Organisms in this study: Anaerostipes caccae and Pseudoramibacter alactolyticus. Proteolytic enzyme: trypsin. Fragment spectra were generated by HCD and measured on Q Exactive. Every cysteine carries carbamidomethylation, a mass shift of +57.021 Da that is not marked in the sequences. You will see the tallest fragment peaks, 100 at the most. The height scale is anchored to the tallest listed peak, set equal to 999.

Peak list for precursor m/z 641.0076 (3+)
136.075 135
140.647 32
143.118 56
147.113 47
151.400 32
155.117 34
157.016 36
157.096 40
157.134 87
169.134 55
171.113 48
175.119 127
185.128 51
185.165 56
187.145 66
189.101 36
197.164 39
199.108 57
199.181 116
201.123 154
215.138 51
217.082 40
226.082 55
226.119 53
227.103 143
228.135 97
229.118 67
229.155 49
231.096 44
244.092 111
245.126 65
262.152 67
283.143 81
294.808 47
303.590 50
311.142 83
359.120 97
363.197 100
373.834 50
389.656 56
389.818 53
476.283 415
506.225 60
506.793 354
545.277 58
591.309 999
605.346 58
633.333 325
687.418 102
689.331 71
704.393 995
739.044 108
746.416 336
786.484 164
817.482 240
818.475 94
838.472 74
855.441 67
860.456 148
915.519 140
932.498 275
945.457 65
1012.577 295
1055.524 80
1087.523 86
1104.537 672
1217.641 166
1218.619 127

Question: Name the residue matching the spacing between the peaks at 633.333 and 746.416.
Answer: They sit 113.083 apart, and that matches leucine or isoleucine (L/I) (residue mass 113.084).

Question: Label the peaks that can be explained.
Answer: 175.119 [y1], 262.152 [y2], 363.197 [y3], 476.283 [y4], 591.309 [y5], 704.393 [y6], 817.482 [y7], 932.498 [y8], 633.333 [b6], 746.416 [b7], 860.456 [b8], 1104.537 [b10], 245.126 [y2-NH3], 1087.523 [b10-NH3], 143.118 [int. GL-CO], 171.113 [int. GL], 187.145 [int. LT-CO], 201.123 [int. DI-CO], 215.138 [int. LT], 226.082 [int. NE-H2O], 228.135 [int. LN], 229.118 [int. DI], 244.092 [int. NE], 359.120 [int. NED], 136.075 [imm Y]

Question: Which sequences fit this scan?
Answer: KGYNGLLNEDIIDLTSR
Posterior probability: 99%
Further peaks fit a co-eluting peptide: VGLPEVITNIAR, charge 2, m/z 641.38; its peaks: 157.096 [b2], 687.418 [y6], 786.484 [y7], 915.519 [y8], 1012.577 [y9]